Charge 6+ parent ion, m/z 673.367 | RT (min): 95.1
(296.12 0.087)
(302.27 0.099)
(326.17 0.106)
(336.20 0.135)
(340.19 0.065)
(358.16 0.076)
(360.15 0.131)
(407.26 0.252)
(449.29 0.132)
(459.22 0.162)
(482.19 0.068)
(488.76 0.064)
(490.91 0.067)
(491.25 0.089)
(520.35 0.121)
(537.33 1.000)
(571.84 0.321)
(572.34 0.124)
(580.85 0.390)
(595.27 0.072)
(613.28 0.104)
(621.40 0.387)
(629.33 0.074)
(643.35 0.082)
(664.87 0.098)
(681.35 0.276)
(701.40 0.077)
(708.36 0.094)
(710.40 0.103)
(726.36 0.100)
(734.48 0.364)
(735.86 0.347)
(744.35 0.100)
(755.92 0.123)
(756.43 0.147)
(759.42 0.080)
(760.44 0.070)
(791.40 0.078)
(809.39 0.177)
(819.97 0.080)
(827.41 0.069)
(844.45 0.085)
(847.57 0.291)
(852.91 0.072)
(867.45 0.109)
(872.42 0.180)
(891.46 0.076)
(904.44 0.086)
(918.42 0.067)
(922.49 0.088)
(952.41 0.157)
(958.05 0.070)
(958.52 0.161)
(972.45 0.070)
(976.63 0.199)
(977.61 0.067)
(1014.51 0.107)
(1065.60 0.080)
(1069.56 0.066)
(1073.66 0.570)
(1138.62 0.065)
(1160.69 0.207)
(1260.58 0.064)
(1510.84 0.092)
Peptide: VHVLPVDDTIEGVTGNLFDVYLKPYFLEAYRPVKK
Confidence: 0.90
Elemental formula: C191H292N44O52; Protein match: Uncharacterized protein (Esi_0010_0010, D8LBW0); Position in protein: 114-148; Species: Ectocarpus siliculosus; Measured neutral mass: 4034.158 Da; Residues whose order the peaks leave open: V1-V3, P5-D7, D8-T9, I10-L17, D19-V20, Y21-L22, P24-K35
Identified fragments:
  336.20 b3
  449.29 b4
  488.76 b9^2
  629.33 b12-H2O^2
  710.40 y17^3
  755.92 y12^2
  756.43 y12^2 13C
  759.42 y18^3
  760.44 b7
  819.97 y13^2
  958.05 y15^2
  1138.62 y18^2
  1510.84 y12
Probable second peptide in the scan: DPFVIGDQLSFPLDMFSVPHHYK/4 at m/z 673.08, with b3 360.15, b4 459.22, y5 681.35, b7 744.35, y7 867.45, b8 872.42, y8 1014.51, y10 1260.58

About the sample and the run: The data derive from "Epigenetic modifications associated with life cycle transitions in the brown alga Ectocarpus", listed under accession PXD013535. This sample is of Ectocarpus siliculosus origin. Experimental condition: strain: Ec32; material: histones from isolated nuclei; extract: acid-extracted histones, SDS-PAGE gel band, protease digest. The peptides come from proteins digested with trypsin. The instrument in this experiment was Q Exactive HF-X; ions were fragmented by HCD.